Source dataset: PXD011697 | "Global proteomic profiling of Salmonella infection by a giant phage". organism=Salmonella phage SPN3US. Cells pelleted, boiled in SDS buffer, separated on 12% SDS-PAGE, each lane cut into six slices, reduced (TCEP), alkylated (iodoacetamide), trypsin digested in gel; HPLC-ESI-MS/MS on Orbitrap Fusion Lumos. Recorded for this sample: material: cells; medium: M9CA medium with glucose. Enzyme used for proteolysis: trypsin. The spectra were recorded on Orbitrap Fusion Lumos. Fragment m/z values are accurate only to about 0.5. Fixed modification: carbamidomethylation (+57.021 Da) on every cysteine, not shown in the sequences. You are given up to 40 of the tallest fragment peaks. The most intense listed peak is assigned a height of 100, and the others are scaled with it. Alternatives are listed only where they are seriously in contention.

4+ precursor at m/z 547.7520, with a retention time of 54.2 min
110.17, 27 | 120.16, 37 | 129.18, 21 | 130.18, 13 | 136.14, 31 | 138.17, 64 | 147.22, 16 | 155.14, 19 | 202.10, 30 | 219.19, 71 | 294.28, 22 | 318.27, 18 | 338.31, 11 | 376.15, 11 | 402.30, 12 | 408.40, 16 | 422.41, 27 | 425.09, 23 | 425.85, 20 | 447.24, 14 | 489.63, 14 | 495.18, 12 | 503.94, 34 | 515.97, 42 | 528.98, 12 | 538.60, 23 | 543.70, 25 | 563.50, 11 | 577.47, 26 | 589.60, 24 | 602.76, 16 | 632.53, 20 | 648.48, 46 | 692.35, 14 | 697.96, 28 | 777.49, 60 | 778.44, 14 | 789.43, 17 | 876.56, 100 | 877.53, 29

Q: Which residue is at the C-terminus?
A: Lysine, i.e. K.

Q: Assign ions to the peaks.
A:
- imm. H, 110.17
- imm. F, 120.16
- y1-H2O+, 129.18
- imm. Y, 136.14
- y1+, 147.22
- b2+, 155.14
- y2+, 294.28
- y5++, 338.31
- b8++, 422.41
- y11+++ or b9-H2O++, 495.18
- b9++, 503.94
- parent-H2O++++, 543.70
- b6+ or b10++, 577.47
- b15+++, 589.60
- b16+++, 632.53
- y17+++, 697.96
- y6+, 789.43

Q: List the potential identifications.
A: PGEVHGEHYFFVNHDEFK (prob. 0.99)

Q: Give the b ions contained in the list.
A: b2, b8, b9, b15 and b16.